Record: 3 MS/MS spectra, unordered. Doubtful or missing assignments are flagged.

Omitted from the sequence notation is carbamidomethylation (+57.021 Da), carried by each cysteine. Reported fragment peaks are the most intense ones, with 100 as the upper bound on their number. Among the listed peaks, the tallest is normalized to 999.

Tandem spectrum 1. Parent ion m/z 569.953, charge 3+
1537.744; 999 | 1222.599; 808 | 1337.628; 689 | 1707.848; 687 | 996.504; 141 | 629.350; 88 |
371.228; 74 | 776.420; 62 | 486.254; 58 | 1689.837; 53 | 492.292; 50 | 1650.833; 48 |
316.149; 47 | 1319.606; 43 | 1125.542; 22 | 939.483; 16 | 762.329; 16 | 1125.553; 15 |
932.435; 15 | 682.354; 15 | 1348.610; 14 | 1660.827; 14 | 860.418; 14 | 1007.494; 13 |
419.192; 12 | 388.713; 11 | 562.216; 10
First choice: GIK[Lactyl]DPEGYFHFIGR 0.75; or something unlisted 0.25
Ions assigned: {"316.149": "internal K[Lactyl]D", "371.228": "b3", "388.713": "y6 2+", "486.254": "b4", "492.292": "y4", "629.350": "y5", "776.420": "y6", "932.435": "b8", "939.483": "y7", "996.504": "y8", "1125.553": "y9", "1222.599": "y10", "1319.606": "y11-H2O", "1337.628": "y11", "1537.744": "y12", "1650.833": "y13", "1707.848": "precursor"}

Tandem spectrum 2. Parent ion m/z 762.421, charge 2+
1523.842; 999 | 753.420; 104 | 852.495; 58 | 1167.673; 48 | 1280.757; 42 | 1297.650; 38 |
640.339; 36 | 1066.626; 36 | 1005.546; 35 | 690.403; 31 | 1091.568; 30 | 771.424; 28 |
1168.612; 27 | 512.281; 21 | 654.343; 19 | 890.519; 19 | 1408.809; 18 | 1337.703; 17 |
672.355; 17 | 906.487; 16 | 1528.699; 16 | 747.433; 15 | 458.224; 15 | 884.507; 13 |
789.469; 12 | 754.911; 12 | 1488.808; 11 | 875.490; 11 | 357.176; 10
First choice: DQLTK[hydroxyisobutyryl]VLQEHVK 0.90
Bonds covered: 8 of 11
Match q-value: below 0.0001
Organism: Mus musculus
Order not shown by the fragments: E9-K12
Ions assigned: {"357.176": "b3", "458.224": "b4", "512.281": "y4", "640.339": "y5", "654.343": "b5-H2O", "672.355": "b5", "753.420": "y6", "771.424": "b6", "852.495": "y7", "884.507": "b7", "1066.626": "y8", "1167.673": "y9", "1280.757": "y10", "1408.809": "y11", "1523.842": "precursor"}

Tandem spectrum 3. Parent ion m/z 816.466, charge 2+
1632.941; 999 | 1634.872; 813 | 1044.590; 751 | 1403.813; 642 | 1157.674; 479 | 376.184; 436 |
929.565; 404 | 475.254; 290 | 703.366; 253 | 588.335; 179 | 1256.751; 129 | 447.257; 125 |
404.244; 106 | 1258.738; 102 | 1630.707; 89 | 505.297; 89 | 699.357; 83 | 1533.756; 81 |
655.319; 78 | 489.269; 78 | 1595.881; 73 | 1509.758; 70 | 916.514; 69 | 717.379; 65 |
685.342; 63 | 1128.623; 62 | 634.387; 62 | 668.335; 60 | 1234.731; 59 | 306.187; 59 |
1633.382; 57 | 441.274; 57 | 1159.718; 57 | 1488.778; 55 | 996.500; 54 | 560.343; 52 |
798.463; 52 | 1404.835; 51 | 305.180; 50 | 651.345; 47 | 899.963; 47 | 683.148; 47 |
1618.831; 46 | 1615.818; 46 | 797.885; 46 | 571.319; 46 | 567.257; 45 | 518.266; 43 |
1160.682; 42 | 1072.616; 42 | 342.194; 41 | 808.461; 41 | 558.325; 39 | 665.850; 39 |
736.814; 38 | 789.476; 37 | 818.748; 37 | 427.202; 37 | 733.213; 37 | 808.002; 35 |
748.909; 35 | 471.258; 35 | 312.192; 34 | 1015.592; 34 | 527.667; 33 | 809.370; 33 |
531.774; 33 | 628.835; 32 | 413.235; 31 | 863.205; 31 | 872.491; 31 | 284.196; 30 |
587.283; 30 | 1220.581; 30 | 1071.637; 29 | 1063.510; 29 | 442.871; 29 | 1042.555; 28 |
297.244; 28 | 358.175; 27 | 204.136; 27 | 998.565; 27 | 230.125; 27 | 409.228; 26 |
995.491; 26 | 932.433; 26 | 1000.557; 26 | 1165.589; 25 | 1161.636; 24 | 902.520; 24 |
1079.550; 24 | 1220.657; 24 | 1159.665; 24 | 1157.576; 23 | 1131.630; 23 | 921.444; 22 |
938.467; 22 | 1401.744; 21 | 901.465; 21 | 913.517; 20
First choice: VEFVLDLPK[hydroxyisobutyryl]TVTGK 0.90
Bonds covered: 10 of 13
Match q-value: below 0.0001
Organism: Mus musculus
Order not shown by the fragments: V1-E2, L7-P8, G13-K14
Ions assigned: {"204.136": "y2", "284.196": "internal PK[hydroxyisobutyryl]-CO", "305.180": "y3", "312.192": "internal PK[hydroxyisobutyryl]", "358.175": "b3-H2O", "376.184": "b3", "404.244": "y4", "447.257": "a4", "475.254": "b4", "489.269": "internal EFVL", "505.297": "y5", "560.343": "a5", "588.335": "b5", "685.342": "b6-H2O", "703.366": "b6", "798.463": "y7-H2O", "913.517": "b8", "929.565": "y8", "1044.590": "y9", "1157.674": "y10", "1256.751": "y11", "1403.813": "y12"}

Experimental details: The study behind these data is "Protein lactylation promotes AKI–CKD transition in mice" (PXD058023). The sample is from Mus musculus. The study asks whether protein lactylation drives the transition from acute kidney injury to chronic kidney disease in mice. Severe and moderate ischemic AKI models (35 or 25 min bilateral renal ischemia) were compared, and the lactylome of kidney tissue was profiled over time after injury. Protein cleavage by trypsin. Measurements were performed with timsTOF Pro as the instrument. Fragments with a clear isotope pattern were recalculated as singly charged ions.